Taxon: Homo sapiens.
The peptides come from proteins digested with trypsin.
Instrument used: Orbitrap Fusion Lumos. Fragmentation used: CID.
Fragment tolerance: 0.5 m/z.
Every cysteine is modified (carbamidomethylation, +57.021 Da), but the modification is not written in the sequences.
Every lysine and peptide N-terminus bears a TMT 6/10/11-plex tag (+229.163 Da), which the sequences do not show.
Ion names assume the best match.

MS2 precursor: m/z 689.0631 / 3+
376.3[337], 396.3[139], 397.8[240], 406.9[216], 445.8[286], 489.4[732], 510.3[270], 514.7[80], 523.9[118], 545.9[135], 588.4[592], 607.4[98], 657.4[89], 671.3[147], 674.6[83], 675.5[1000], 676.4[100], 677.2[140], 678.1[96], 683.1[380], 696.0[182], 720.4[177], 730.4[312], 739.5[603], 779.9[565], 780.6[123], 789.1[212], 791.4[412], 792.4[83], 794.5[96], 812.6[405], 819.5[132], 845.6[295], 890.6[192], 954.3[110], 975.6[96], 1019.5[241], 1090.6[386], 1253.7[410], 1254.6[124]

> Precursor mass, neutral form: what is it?
Take the m/z, subtract 1.00728, multiply what remains by 3, and you get 2064.167 Da.

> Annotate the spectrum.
[(376.3, "y1"), (489.4, "y2"), (588.4, "y3"), (675.5, "y4"), (812.6, "y5"), (406.9, "y5²⁺"), (975.6, "y6"), (523.9, "y7²⁺"), (607.4, "b3"), (720.4, "b4"), (791.4, "b5"), (396.3, "b5²⁺"), (890.6, "b6"), (445.8, "b6²⁺"), (1019.5, "b7"), (510.3, "b7²⁺"), (1090.6, "b8"), (545.9, "b8²⁺"), (1253.7, "b9"), (696.0, "b10²⁺"), (739.5, "b11²⁺"), (789.1, "b12²⁺"), (845.6, "b13²⁺"), (657.4, "y4-H2O"), (794.5, "y5-H2O"), (514.7, "y7-H2O²⁺"), (779.9, "y12²⁺ or b12-H2O²⁺"), (683.1, "precursor-H2O³⁺"), (676.4, "y4 13C"), (792.4, "b5 13C"), (1254.6, "b9 13C")]

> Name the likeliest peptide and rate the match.
DYVLAVEAYHSVIK [0.99]

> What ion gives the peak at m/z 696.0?
That peak, m/z 696.0, is b10²⁺: the first 10 residues (DYVLAVEAYH), charge 2+.

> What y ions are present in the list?
y1, y2, y3, y4, y5, y6 and y7.

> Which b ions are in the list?
b3, b4, b5, b6, b7, b8, b9, b10, b11, b12 and b13.